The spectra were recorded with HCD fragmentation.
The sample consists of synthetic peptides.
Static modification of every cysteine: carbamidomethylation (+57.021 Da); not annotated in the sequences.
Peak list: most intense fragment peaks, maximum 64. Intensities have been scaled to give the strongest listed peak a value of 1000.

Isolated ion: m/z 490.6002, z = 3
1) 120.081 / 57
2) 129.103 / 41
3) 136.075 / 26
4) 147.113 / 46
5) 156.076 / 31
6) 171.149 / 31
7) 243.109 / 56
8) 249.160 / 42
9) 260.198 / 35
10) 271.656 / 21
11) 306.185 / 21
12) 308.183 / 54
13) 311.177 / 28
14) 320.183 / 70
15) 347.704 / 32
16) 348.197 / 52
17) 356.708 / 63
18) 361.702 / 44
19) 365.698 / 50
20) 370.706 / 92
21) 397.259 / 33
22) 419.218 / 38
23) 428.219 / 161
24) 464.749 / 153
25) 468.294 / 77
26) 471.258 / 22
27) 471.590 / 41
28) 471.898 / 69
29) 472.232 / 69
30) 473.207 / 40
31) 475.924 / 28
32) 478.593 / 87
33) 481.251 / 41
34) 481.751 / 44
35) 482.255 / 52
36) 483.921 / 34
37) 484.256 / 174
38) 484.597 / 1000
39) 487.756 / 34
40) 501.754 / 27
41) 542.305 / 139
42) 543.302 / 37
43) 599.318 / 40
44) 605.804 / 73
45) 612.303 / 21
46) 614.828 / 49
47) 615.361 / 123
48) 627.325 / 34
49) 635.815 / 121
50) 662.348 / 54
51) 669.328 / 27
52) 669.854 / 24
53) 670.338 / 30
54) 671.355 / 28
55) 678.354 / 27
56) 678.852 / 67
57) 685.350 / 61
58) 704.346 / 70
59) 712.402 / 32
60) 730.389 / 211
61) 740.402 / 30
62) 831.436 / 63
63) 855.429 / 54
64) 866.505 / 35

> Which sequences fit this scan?
1) LQRGSPTDFAHLK, probability 99%

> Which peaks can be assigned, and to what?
{"F immonium": 120.081, "y1-H2O": 129.103, "y1": 147.113, "y2": 260.198, "b5++": 271.656, "y5++": 308.183, "b6-H2O++": 311.177, "b6++": 320.183, "b7-H2O++": 361.702, "y6++": 365.698, "b7++": 370.706, "y3": 397.259, "b8-H2O++": 419.218, "b8++": 428.219, "y8++": 464.749, "y4": 468.294, "prec-H2O+++": 484.597, "b9++": 501.754, "b5": 542.305, "b11++": 605.804, "y11++": 614.828, "y5": 615.361, "b12++": 662.348, "y12-H2O++": 669.854, "y12-NH3++": 670.338, "y12++": 678.852, "y6": 730.389, "b7": 740.402, "y7": 831.436, "b8": 855.429}

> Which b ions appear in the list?
b5, b6, b7, b8, b9, b11 and b12.

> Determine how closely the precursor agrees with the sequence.
The m/z calculates to 490.6002, so the error is +0.1 ppm.

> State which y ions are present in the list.
y1, y2, y3, y4, y5, y6, y7, y8, y11 and y12.

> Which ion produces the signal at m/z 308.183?
At m/z 308.183: y5++, corresponding to the last 5 residues (FAHLK), charge 2+.